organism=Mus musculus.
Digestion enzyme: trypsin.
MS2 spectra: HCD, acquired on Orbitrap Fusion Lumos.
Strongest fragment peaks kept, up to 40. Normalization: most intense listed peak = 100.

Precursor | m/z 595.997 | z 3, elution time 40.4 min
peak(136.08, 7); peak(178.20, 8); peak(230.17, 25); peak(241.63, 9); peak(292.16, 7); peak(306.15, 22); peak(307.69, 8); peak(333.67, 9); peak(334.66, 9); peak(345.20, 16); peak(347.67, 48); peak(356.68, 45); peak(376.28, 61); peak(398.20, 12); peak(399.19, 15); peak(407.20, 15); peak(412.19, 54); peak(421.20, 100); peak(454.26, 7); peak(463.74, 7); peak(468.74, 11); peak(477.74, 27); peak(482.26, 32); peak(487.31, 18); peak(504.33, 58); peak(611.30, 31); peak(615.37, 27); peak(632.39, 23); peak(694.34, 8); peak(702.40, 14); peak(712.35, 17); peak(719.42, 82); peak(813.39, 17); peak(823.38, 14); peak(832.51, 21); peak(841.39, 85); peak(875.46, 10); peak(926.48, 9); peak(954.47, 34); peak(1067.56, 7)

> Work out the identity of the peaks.
y1+ +K[+229.1629] (376.28); y2+ +Q (504.33); y3+ +Q (632.39); y4+ +S (719.42); y5+ +L (832.51); b1+ +[+229.1629]-D (345.20); b2+ +H (482.26); b2++ (241.63); b3+ +E (611.30); b3++ (306.15); b4+ +T (712.35); b4++ (356.68); b5+ +E (841.39); b5++ (421.20); b6+ +L (954.47); b6++ (477.74); b7+ +L (1067.56); y2-NH3+ (487.31); y3-NH3+ (615.37); y4-NH3+ (702.40); b4-H2O+ (694.34); b4-H2O++ (347.67); b5-H2O+ (823.38); b5-H2O++ (412.19); b6-H2O++ (468.74); a2+ (454.26); a5+ (813.39); a6+ (926.48); tag ion (230.17)

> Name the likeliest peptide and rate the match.
[+229.1629]-DHETELLSQQK[+229.1629] (99%)

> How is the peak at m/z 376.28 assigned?
The peak at m/z 376.28 belongs to y1+, i.e. the last residue (K), charge 1+.

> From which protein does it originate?
Complement C2 (C2, P21180), residues 611 to 621 (shared; other genes: 1).

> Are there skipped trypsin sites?
The peptide contains none.